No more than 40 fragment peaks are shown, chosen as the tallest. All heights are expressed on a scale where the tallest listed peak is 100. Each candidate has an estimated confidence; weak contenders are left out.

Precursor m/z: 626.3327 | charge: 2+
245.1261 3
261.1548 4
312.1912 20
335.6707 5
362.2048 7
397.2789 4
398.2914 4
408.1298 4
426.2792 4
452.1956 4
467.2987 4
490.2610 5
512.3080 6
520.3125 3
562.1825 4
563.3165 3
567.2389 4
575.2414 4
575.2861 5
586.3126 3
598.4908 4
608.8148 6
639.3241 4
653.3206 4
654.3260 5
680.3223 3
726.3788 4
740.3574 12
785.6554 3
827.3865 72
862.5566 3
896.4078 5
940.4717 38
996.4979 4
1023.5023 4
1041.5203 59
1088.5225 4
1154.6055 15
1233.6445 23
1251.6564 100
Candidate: PLTLSSYQTNK [0.99]
Mods: none | Chemical formula: C55H90N14O19 | Mass error: +0.1 ppm | Intensity explained: 74% | Backbone bonds with an ion: 9 of 10 | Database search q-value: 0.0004 | Protein: Cystatin-B (Cstb, Q62426) | Neutral mass: 1250.651 Da
Annotation:
  261.1548 y2
  312.1912 b3
  362.2048 y3
  490.2610 y4
  512.3080 b5
  653.3206 y5
  740.3574 y6
  827.3865 y7
  940.4717 y8
  1023.5023 y9-H2O
  1041.5203 y9
  1088.5225 b10-NH3
  1154.6055 y10
  1251.6564 p

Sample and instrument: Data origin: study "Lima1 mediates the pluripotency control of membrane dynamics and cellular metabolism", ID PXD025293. Taxon: Mus musculus. Experimental condition: treatment: proximity-dependent biotinylation of Lima1 interactors; extract: anti-biotin antibody enrichment of biotinylated peptides. Digestion: trypsin. Instrument | timsTOF Pro. Note that fragments of known charge are reported as if singly charged.